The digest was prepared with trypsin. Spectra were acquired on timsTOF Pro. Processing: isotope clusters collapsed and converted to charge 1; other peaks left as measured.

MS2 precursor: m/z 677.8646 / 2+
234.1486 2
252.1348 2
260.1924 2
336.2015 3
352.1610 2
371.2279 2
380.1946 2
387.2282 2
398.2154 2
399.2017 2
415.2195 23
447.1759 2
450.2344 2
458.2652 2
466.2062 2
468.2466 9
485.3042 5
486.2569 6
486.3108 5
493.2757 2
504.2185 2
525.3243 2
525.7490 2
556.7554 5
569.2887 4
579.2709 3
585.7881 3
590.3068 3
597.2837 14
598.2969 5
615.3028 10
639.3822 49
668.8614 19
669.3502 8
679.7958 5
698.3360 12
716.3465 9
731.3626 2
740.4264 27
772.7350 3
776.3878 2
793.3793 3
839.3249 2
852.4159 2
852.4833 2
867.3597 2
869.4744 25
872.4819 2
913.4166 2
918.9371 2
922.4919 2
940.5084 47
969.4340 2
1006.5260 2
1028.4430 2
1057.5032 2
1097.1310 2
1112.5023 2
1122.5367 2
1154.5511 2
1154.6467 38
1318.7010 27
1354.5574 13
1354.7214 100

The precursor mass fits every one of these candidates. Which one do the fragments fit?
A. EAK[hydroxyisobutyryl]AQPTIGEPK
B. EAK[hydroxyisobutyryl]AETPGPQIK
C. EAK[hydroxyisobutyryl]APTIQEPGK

Answer: B
b and y ions that find a matching peak: 5 for A, 11 for B and 5 for C.

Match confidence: probable, 90%
Explained peaks:
- 252.1348: int(PGP)
- 260.1924: y2
- 371.2279: y3-NH3
- 380.1946: int(PGPQ)
- 387.2282: a3
- 415.2195: b3
- 468.2466: b4-H2O
- 485.3042: y4
- 486.2569: b4
- 493.2757: int(PGPQI)
- 597.2837: b5-H2O
- 615.3028: b5
- 639.3822: y6
- 668.8614: precursor-H2O^2
- 669.3502: precursor-NH3^2
- 698.3360: b6-H2O
- 716.3465: b6
- 740.4264: y7
- 852.4159: b8-H2O
- 869.4744: y8
- 922.4919: y9-H2O
- 940.5084: y9
- 1154.6467: y10
- 1354.7214: precursor